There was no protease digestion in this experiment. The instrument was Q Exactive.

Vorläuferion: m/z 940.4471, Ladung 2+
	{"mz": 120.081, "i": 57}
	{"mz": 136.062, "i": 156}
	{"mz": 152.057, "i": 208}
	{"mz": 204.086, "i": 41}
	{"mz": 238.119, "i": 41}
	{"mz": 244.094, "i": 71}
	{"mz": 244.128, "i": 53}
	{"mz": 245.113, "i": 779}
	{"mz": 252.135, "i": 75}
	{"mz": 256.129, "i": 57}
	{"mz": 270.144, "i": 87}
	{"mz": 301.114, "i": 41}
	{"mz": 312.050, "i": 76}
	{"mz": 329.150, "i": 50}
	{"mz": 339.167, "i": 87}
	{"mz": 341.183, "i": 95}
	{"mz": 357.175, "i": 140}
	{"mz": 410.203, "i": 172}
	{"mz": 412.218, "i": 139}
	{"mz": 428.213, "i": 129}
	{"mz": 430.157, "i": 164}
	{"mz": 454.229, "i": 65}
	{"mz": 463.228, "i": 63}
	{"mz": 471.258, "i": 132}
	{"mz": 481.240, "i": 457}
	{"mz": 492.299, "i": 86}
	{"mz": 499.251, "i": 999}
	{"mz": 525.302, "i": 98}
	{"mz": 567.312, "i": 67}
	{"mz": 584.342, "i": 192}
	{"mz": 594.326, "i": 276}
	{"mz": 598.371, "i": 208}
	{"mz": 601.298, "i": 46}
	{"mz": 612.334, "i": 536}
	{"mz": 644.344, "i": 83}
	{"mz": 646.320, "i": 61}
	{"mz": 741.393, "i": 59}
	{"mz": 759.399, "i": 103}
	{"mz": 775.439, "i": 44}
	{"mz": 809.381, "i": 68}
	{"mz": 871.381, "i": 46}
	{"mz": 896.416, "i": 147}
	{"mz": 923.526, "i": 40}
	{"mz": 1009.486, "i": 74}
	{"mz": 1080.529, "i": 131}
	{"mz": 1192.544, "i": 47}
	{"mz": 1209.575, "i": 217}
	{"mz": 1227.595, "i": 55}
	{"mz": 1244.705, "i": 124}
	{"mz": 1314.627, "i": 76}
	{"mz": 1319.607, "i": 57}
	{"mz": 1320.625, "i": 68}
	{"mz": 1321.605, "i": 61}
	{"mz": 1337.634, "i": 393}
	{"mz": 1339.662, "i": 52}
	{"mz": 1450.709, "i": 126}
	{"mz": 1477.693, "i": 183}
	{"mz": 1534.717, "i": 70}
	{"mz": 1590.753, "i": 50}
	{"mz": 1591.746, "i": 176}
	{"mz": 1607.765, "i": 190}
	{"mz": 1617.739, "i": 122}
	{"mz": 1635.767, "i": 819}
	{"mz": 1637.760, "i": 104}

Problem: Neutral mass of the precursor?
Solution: 1878.880 Da, the result of (m/z minus 1.00728) times 2.

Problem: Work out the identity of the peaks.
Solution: b15 = 1635.767, y2 = 245.113, y12 = 1337.634, y11 = 1209.575, a15 = 1607.765, b13 = 1477.693, b4 = 430.157, y8 = 896.416, internal NEI = 357.175, y10 = 1080.529, internal ANEI = 428.213, y13 = 1450.709, b15-H2O = 1617.739, internal NEI-H2O = 339.167, b12 = 1314.627, y9 = 1009.486, b14 = 1534.717, y7 = 809.381, internal GTP = 256.129, b11 = 1227.595, y11-NH3 = 1192.544, b8 = 871.381, b3 = 301.114, internal GTP-H2O = 238.119

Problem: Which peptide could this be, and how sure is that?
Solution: DANEIQEALSRSYGTPE
Match confidence: confident, 99%
Competing matches: none

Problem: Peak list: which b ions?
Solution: b3, b4, b8, b11, b12, b13, b14 and b15.

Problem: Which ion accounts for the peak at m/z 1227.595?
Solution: The ion b11 gives the peak at m/z 1227.595; it corresponds to the first 11 residues (DANEIQEALSR), charge 1+.